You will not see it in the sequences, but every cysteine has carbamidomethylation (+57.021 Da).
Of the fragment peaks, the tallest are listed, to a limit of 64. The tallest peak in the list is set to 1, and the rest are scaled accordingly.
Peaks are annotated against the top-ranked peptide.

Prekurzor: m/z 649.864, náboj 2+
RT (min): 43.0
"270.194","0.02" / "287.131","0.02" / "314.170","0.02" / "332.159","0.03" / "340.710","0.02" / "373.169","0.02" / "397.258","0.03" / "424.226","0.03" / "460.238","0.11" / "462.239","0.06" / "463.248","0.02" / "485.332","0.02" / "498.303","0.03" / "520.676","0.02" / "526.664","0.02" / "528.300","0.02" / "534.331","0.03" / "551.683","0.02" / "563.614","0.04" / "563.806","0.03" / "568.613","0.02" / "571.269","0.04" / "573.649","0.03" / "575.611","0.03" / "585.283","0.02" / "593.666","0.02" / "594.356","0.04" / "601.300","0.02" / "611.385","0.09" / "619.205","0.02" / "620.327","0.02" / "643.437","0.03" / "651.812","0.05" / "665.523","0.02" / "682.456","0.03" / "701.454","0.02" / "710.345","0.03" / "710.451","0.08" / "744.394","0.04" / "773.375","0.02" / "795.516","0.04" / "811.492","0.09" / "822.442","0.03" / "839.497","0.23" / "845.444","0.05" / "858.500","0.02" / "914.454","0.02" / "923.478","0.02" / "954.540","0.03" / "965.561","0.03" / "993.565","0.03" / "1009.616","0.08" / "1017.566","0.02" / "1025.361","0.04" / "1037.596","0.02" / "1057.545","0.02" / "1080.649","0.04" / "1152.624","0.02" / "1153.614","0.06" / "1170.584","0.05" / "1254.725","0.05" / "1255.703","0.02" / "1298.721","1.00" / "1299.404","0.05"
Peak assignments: y4 460.238; b2 +RL 270.194; b4 +ID 498.303; b5 +I 611.385; b6 +V 710.451; b7 +E 839.497; b9 +PT 1037.596; b10 +D 1152.624; y5-H2O 571.269; b5-NH3 594.356; a6 682.456; p 1298.721
Peptide call: RLIDIVEPTDK, confident, 99%
Formula: C57H99N15O19
Calculated monoisotopic mass: 1297.7242 Da
Explained intensity: 51%
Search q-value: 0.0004

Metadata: Proteolysis: trypsin. The instrument used was timsTOF Pro.